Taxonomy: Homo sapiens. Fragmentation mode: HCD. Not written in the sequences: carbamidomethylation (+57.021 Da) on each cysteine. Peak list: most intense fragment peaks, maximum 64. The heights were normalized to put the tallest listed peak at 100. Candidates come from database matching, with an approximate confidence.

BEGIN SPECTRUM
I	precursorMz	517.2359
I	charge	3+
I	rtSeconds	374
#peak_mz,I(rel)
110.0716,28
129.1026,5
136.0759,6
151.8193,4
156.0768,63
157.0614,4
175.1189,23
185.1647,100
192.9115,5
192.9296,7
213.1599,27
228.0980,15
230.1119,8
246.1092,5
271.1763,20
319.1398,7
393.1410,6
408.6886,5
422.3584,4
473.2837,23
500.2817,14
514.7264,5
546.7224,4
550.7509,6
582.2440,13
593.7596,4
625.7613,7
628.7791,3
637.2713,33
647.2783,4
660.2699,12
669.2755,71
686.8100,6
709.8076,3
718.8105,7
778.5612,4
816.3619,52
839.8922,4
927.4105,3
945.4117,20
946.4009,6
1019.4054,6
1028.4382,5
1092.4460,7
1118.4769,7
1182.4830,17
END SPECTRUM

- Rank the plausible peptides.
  {"IVSSAM[Oxidation]EPDREYH": "confident, 99%"}

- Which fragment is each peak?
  {"y1": 156.0768, "y2": 319.1398, "y6": 816.3619, "y6 2+": 408.6886, "y7": 945.4117, "y8": 1092.4460, "y8 2+": 546.7224, "y9 2+": 582.2440, "y10 2+": 625.7613, "y11 2+": 669.2755, "y12 2+": 718.8105, "b2": 213.1599, "y7-H2O": 927.4105, "y8-CH4SO": 1028.4382, "y8-CH4SO 2+": 514.7264, "y10-CH4SO 2+": 593.7596, "y11-H2O 2+": 660.2699, "y12-CH4SO 2+": 686.8100, "y12-H2O 2+": 709.8076, "a2": 185.1647, "int. SSA-H2O": 228.0980, "int. SSA": 246.1092, "int. SSAM[Oxidation]": 393.1410, "imm H": 110.0716, "imm Y": 136.0759}

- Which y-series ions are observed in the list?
  y1, y2, y6, y7, y8, y9, y10, y11 and y12.